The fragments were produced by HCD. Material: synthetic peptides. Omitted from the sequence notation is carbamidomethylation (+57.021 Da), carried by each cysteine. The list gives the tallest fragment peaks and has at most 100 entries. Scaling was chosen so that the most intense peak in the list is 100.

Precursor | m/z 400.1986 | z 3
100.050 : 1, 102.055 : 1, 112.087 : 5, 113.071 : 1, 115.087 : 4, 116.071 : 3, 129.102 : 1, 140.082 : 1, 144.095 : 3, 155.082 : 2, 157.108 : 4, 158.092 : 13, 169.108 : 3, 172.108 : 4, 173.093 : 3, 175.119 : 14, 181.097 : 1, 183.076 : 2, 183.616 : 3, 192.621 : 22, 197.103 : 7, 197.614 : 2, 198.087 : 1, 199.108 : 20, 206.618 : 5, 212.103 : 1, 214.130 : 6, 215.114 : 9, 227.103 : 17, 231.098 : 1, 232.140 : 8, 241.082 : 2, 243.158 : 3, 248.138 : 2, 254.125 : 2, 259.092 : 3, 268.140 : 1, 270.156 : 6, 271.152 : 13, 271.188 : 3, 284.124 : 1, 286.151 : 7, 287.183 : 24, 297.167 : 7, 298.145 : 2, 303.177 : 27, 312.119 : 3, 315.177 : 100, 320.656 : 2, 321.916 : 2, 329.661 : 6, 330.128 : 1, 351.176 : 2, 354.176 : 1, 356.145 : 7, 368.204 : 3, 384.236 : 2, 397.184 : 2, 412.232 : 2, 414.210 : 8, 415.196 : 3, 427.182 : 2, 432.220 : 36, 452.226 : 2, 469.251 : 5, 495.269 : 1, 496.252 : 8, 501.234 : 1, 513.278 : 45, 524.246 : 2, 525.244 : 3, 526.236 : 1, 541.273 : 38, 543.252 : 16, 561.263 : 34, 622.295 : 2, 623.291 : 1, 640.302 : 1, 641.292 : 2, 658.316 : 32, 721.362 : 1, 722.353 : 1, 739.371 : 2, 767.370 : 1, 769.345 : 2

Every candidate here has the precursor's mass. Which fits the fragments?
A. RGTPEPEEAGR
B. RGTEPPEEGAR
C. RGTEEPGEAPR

Option A. Series b and y, matched ions: 14 for A, 11 for B and 5 for C.

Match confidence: 99%
Assignments: 102.055 [immonium E], 112.087 [immonium R-NH3], 157.108 [y1-H2O+], 158.092 [b3++], 175.119 [y1+], 181.097 [internal TP-H2O], 197.103 [b2-NH3+], 197.614 [b4-H2O++], 199.108 [internal TP], 206.618 [b4++], 214.130 [b2+], 215.114 [y2-NH3+], 227.103 [internal PE], 231.098 [internal EE-CO], 232.140 [y2+], 241.082 [internal EE-H2O], 259.092 [internal EE], 286.151 [y3-NH3+], 287.183 [a3+], 297.167 [b3-H2O+], 303.177 [y3+], 312.119 [internal EEA-H2O], 315.177 [b3+], 320.656 [y6-H2O++], 329.661 [y6++], 330.128 [internal EEA], 356.145 [internal EPE], 384.236 [a4+], 412.232 [b4+], 414.210 [y4-H2O+], 415.196 [y4-NH3+], 427.182 [internal PEEA], 432.220 [y4+], 513.278 [a5+], 524.246 [b5-NH3+], 541.273 [b5+], 543.252 [y5-H2O+], 561.263 [y5+], 640.302 [y6-H2O+], 641.292 [y6-NH3+], 658.316 [y6+], 739.371 [a7+], 767.370 [b7+], 769.345 [y7-H2O+]